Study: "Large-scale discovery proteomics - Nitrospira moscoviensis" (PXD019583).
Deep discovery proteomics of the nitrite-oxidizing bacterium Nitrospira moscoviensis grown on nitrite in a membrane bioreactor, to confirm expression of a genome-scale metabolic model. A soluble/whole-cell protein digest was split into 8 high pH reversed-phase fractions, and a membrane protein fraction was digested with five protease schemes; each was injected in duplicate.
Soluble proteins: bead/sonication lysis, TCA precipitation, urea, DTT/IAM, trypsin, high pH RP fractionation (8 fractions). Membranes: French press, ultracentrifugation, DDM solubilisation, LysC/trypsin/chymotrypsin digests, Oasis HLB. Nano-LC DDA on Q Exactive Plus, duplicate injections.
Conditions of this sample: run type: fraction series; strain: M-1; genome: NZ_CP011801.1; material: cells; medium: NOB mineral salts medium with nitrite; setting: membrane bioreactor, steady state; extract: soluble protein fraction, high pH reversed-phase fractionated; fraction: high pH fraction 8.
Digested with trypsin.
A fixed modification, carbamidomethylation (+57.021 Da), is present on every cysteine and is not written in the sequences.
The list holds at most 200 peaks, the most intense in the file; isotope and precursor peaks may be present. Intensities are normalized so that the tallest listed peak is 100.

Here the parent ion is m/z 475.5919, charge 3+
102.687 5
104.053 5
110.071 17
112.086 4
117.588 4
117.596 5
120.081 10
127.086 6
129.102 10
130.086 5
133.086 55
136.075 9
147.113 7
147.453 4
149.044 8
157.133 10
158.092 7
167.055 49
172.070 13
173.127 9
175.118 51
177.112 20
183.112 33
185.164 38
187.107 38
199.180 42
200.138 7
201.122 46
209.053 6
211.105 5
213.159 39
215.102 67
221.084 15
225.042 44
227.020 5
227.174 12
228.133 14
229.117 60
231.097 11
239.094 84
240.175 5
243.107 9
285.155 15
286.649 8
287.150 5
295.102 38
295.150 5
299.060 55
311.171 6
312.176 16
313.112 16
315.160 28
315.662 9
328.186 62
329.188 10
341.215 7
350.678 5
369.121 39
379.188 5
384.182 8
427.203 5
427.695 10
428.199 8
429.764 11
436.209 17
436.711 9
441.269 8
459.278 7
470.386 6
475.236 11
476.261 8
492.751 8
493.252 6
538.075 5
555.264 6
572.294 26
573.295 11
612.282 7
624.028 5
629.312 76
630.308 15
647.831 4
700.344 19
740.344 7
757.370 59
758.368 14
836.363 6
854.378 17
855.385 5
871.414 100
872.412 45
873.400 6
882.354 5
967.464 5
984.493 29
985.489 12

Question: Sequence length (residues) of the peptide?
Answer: A total of 13 residues.

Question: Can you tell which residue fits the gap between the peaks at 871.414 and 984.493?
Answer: The step is 113.079; leucine or isoleucine (L/I) has residue mass 113.084 and matches it.

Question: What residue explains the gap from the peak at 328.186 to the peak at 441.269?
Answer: The distance between the peaks is 113.083, which fits the residue mass of leucine or isoleucine (L/I), 113.084.

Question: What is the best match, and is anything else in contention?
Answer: IDVLINGAGPYHR, very strong

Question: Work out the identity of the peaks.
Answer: 110.071 H immonium, 112.086 R-NH3 immonium, 136.075 Y immonium, 158.092 y1-NH3, 172.070 internal NG, 175.118 y1, 185.164 internal VL-CO, 187.107 internal DV-CO, 199.180 internal LI-CO, 200.138 internal IN-CO, 201.122 a2, 211.105 b2-H2O, 213.159 internal VL, 215.102 internal DV, 227.174 internal LI, 228.133 internal IN, 229.117 b2, 243.107 internal NGA, 285.155 internal ING, 286.649 y4++, 287.150 y4++ M+1, 295.150 y2-NH3, 312.176 y2, 315.160 y5++, 315.662 y5++ M+1, 328.186 b3, 329.188 b3 M+1, 341.215 internal LIN, 350.678 y6++, 379.188 y7++, 427.695 y8-NH3++, 428.199 y8-NH3++ M+1, 436.209 y8++, 436.711 y8++ M+1, 441.269 b4, 492.751 y9++, 493.252 y9++ M+1, 555.264 y4-NH3, 572.294 y4, 573.295 y4 M+1, 612.282 y5-NH3, 629.312 y5, 647.831 y12-NH3++, 700.344 y6, 740.344 y7-NH3, 757.370 y7, 758.368 y7 M+1, 854.378 y8-NH3, 855.385 y8-NH3 M+1, 871.414 y8, 872.412 y8 M+1, 967.464 y9-NH3, 984.493 y9, 985.489 y9 M+1

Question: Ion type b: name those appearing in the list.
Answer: b2, b3 and b4.